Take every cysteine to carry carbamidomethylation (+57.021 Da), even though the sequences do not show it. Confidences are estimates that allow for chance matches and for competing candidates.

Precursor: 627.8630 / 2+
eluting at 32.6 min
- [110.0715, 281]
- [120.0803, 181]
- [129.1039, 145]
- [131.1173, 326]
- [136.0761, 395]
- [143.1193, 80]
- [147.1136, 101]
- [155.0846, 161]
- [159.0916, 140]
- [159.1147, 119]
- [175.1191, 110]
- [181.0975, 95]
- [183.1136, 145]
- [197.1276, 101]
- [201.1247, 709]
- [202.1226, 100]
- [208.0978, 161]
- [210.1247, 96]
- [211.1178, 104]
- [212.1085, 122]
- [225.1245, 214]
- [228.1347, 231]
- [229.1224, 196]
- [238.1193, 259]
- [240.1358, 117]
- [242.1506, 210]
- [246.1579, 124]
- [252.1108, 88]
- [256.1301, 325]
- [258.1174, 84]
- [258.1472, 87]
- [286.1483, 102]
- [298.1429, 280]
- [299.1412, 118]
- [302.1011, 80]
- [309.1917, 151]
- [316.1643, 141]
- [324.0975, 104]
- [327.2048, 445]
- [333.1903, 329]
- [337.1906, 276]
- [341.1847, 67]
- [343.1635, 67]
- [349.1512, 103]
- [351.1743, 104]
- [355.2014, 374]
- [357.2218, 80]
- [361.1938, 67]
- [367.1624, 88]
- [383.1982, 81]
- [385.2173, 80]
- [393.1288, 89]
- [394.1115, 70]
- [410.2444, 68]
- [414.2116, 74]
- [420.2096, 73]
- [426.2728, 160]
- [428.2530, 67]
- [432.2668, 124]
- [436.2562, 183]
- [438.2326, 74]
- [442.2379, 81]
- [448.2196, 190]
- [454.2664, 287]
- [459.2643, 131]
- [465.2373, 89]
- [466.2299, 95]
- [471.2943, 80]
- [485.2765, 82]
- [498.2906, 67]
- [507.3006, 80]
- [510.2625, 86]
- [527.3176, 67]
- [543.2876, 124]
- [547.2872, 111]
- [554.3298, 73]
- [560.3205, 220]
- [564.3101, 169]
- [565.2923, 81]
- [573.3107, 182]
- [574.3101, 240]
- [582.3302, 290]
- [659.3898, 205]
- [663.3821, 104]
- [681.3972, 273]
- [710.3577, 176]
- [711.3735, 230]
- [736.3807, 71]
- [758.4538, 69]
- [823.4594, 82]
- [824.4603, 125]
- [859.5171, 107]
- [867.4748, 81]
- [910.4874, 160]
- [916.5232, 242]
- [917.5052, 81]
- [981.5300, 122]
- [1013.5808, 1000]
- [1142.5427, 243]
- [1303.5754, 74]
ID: LQPGTVVQVWK
Confidence: near certain
Close rivals: nothing close
PTMs: none; Elemental formula: C59H95N15O15; Cleavages seen: 9 of 10; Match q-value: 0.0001; Protein: Beta-hexosaminidase (HEXB, G1SNQ8); Position in protein: 390-400; Neutral mass: 1253.711 Da; Order not shown by the fragments: L1-Q2
Ions assigned: 147.11 y1 | 333.19 y2 | 432.27 y3 | 560.32 y4 | 659.39 y5 | 758.45 y6 | 859.52 y7 | 916.52 y8 | 1013.58 y9 | 507.30 y9++ | 242.15 b2 | 823.46 b8 | 129.10 y1-H2O | 316.16 y2-NH3 | 543.29 y4-NH3 | 498.29 y9-H2O++ | 225.12 b2-NH3 | 238.12 internal-PGT-H2O | 240.14 internal-GTV-H2O | 256.13 internal-PGT | 258.15 internal-GTV | 327.20 internal-VVQ | 355.20 internal-PGTV | 414.21 internal-QVW | 426.27 internal-VVQV | 428.25 internal-TVVQ | 454.27 internal-PGTVV | 582.33 internal-PGTVVQ | 159.09 W immonium

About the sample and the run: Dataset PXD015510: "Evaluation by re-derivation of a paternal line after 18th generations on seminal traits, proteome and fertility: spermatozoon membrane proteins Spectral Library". Material from Oryctolagus cuniculus cuniculus was analysed. The study asks whether 18 generations of selection for daily growth in a paternal rabbit line changed seminal traits, seminal plasma and sperm proteome, and fertility, comparing two groups re-derived from vitrified embryos. This dataset is the spectral library for spermatozoon membrane proteins, built from a pool of all membrane samples. Sample conditions: strain: paternal line R; material: spermatozoa. Digested with trypsin. The data come from TripleTOF 5600.